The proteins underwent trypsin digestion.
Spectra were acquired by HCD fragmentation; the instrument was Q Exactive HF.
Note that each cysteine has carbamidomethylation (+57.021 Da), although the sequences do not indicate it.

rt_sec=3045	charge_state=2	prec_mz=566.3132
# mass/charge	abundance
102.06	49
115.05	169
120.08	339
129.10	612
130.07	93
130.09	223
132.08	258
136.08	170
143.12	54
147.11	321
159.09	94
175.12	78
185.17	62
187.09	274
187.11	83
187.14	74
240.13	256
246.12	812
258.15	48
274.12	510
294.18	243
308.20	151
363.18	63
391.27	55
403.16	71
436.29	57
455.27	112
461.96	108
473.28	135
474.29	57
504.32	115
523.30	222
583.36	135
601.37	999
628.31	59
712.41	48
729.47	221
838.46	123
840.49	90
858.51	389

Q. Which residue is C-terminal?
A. K (lysine).

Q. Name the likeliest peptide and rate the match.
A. SWEKPPIFK
Reliability: 99%

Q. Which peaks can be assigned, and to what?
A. y5 (601.37), a2 (246.12), y1-H2O (129.10), b2 (274.12), y7 (858.51), immonium F (120.08), y1 (147.11), int. EK-H2O (240.13), y2 (294.18), y1-NH3 (130.09), y6 (729.47), int. PPI (308.20), y4 (504.32), int. PPIF (455.27), immonium W (159.09), y7-H2O (840.49), b3 (403.16), b6²⁺ (363.18), b5 (628.31), int. KPPI (436.29), immonium E (102.06), int. EK (258.15)

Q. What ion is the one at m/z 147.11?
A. m/z 147.11: y1, the last residue (K), charge 1+.